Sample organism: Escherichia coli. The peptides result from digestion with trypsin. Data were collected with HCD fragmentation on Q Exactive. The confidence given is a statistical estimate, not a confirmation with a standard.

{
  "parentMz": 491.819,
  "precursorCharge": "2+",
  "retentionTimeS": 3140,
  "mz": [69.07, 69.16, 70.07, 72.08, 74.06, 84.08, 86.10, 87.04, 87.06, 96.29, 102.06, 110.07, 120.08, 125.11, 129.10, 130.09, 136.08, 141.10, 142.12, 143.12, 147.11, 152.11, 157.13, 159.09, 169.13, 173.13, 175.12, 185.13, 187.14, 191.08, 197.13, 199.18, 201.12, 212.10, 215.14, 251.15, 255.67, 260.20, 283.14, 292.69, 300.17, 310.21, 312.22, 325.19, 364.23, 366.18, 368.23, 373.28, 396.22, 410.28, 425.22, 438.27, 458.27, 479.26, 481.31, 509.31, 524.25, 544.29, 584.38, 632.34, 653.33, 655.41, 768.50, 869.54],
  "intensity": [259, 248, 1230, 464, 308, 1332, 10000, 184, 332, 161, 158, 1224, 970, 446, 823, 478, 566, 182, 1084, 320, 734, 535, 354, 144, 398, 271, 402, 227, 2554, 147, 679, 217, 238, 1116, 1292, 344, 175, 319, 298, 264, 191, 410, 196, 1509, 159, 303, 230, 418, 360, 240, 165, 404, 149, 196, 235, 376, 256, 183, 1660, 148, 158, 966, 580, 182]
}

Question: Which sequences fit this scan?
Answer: LTIAPNLLK (prob. 0.99)

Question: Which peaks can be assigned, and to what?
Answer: 86.10: immonium L/I; 187.14: a2; 584.38: y5; 325.19: internal PNL; 84.08: immonium K-NH3; 215.14: b2; 70.07: immonium P; 212.10: internal PN; 655.41: y6; 129.10: y1-H2O; 147.11: y1; 197.13: b2-H2O; 768.50: y7; 130.09: y1-NH3; 373.28: y3; 310.21: b3-H2O; 438.27: internal PNLL; 396.22: internal IAPN; 157.13: internal IA-CO; 87.06: immonium N; 260.20: y2; 74.06: immonium T; 283.14: internal APN; 292.69: y5++; 185.13: internal IA; 869.54: y8

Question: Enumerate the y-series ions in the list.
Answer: y1, y2, y3, y5, y6, y7 and y8.

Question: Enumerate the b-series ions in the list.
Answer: b2.